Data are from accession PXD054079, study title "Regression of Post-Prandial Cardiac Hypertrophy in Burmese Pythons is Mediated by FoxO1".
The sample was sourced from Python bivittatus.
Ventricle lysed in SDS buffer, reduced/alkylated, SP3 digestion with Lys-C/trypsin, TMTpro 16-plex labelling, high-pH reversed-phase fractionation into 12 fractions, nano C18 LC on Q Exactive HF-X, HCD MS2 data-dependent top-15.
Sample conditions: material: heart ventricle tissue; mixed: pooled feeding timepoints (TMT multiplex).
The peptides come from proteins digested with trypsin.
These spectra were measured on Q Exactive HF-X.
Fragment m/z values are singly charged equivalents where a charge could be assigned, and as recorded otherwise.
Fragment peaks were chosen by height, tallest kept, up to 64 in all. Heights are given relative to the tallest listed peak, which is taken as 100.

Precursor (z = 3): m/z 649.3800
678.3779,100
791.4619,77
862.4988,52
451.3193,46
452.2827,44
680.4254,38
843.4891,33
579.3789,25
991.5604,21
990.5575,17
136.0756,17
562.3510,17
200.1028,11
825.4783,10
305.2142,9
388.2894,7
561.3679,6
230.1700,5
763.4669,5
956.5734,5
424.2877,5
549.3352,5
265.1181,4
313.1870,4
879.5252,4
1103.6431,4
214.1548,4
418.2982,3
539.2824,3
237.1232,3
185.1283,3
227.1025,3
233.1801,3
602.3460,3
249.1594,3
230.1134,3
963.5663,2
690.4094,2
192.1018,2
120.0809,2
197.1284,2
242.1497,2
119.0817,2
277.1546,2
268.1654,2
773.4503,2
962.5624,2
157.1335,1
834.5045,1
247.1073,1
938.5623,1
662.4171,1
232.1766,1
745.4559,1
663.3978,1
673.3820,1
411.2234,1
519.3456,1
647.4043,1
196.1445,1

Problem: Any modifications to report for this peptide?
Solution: Yes, specifically a TMTpro tag on the N-terminus and a TMTpro tag on K11.

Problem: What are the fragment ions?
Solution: 451.32 (y1 +K(+304.21)), 579.38 (y2 +Q), 680.43 (y3 +T), 843.49 (y4 +Y), 956.57 (y5 +I), 452.28 (b1 +(+304.21)-F), 549.34 (b2 +P), 678.38 (b3 +E), 791.46 (b4 +L), 862.50 (b5 +A), 990.56 (b6 +Q), 1103.64 (b7 +I), 561.37 (y2-H2O), 562.35 (y2-NH3), 662.42 (y3-H2O), 663.40 (y3-NH3), 825.48 (y4-H2O), 938.56 (y5-H2O), 773.45 (b4-H2O), 424.29 (a1), 763.47 (a4), 834.50 (a5), 962.56 (a6), 157.13 (internal LA-CO), 185.13 (internal LA), 200.10 (internal AQ), 214.15 (internal QI-CO), 227.10 (internal PE), 230.11 (internal TQ), 237.12 (internal YT-CO), 242.15 (internal QI), 247.11 (internal YT-H2O), 249.16 (internal IY-CO), 265.12 (internal YT), 277.15 (internal IY), 313.19 (internal LAQ), 411.22 (internal PELA), 539.28 (internal PELAQ), 120.08 (immonium F), 136.08 (immonium Y), 305.21 (whole tag), 991.56 (b6 M+1)

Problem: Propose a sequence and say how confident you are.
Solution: (+304.21)-FPELAQIYTQK(+304.21)
Certainty: almost certain, 99%